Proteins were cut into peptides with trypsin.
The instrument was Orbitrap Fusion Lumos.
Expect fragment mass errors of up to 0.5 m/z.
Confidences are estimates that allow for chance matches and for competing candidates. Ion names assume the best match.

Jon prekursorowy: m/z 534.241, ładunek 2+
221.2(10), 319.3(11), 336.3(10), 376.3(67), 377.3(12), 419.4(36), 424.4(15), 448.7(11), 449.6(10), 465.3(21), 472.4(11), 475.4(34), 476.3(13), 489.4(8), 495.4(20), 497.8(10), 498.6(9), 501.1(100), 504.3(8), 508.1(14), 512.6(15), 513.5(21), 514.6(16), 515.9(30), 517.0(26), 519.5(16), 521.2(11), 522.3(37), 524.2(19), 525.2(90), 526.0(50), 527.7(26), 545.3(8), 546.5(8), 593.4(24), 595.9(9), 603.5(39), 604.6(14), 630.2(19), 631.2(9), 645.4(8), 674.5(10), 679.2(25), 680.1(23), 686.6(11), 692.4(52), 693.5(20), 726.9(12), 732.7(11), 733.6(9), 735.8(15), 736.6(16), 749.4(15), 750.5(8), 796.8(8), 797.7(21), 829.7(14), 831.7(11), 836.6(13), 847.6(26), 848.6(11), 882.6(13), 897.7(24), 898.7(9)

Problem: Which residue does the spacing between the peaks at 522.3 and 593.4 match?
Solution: The gap comes to 71.1. The residue that fits is alanine (A), residue mass 71.0.

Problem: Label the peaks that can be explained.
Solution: y3 (319.3) | y4 (376.3) | y5 (475.4) | y6 (546.5) | y7 (603.5) | y9 (847.6) | y9++ (424.4) | b2 (221.2) | b3 (336.3) | b4 (465.3) | b5 (522.3) | b6 (593.4) | b7 (692.4) | b8 (749.4) | b9 (836.6) | b5-H2O (504.3) | precursor-H2O++ (525.2) | y4 isotope (377.3) | y5 isotope (476.3) | y7 isotope (604.6) | b7 isotope (693.5) | b8 isotope (750.5) | y9 isotope (848.6)

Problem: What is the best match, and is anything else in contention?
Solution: {"GYDEGAVGSGR": "99%"}

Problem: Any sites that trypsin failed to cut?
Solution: The peptide contains none.

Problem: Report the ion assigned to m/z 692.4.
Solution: Assignment for m/z 692.4: b7, i.e. the first 7 residues (GYDEGAV), charge 1+.

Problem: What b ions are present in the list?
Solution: b2, b3, b4, b5, b6, b7, b8 and b9.

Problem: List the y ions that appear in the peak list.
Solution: y3, y4, y5, y6, y7 and y9.